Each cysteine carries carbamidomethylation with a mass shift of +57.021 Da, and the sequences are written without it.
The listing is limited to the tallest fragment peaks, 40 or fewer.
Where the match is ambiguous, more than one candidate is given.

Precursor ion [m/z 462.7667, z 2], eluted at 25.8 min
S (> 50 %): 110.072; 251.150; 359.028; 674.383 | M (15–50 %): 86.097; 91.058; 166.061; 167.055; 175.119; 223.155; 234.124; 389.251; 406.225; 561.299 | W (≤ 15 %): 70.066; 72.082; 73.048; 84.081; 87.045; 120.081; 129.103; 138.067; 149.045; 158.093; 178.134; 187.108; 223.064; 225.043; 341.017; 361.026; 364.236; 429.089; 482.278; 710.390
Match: IHLGDTIR [98%]
Mods: none
Elemental formula: C40H69N13O12
Calculated mass: 923.5189 Da
Precursor mass error: -0.0 ppm
Intensity explained: 51%
Cleavages seen: 5 of 7
Source protein: Transitional endoplasmic reticulum ATPase,putative (LMXM_36_1370, E9ASQ6)
Position in protein: 85-92
Neutral mass: 923.519 Da
Order not fixed by the main ion series: G4-D5, T6-I7
Fragment matches: 86.097 = imm. L/I, 110.072 = imm. H, 158.093 = y1-NH3, 175.119 = y1, 223.155 = a2, 251.150 = b2, 364.236 = b3, 389.251 = y3, 406.225 = y7 2+, 561.299 = y5, 674.383 = y6

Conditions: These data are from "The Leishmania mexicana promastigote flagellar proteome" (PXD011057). The sample derives from Leishmania mexicana MHOM/GT/2001/U1103. Recorded for this sample: run type: fraction series; time: promastigote stage; material: deflagellated cell bodies; extract: detergent-soluble (1% octylglucoside supernatant); fraction: gel slice 3. Digest: trypsin. For these measurements the instrument was Q Exactive.